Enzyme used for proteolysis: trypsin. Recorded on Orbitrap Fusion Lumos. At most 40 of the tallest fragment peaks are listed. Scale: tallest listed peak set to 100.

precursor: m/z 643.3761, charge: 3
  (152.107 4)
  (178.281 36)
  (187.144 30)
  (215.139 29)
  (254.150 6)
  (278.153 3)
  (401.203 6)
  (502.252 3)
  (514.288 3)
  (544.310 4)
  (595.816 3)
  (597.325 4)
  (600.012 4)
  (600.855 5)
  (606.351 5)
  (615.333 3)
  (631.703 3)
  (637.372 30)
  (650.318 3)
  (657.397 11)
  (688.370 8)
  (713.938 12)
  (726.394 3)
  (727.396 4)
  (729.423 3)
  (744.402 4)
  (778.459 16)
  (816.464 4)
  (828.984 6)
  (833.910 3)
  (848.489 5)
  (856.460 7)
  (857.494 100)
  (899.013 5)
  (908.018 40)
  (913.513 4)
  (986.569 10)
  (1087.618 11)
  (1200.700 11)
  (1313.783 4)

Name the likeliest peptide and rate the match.
LTGTELIITGIKPELAMK
Certainty: 99%

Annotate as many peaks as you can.
857.49	y16 2+
908.02	y17 2+
187.14	a2
637.37	precursor-H2O 3+
215.14	b2
778.46	y14 2+
713.94	y13 2+
1200.70	y11
657.40	y12 2+
1087.62	y10
986.57	y9
688.37	y6
828.98	y15 2+
401.20	GTEL internal
254.15	b3-H2O
899.01	y17-H2O 2+
848.49	y16-H2O 2+
600.86	y11 2+
544.31	y10 2+
597.33	b6-H2O
1313.78	y12
816.46	y7
502.25	b5
615.33	b6
278.15	y2

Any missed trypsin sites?
Zero missed sites.

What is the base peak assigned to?
m/z 857.494: y16 2+, the last 16 residues (GTELIITGIKPELAMK), charge 2+.

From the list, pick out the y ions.
y2, y6, y7, y9, y10, y11, y12, y13, y14, y15, y16 and y17.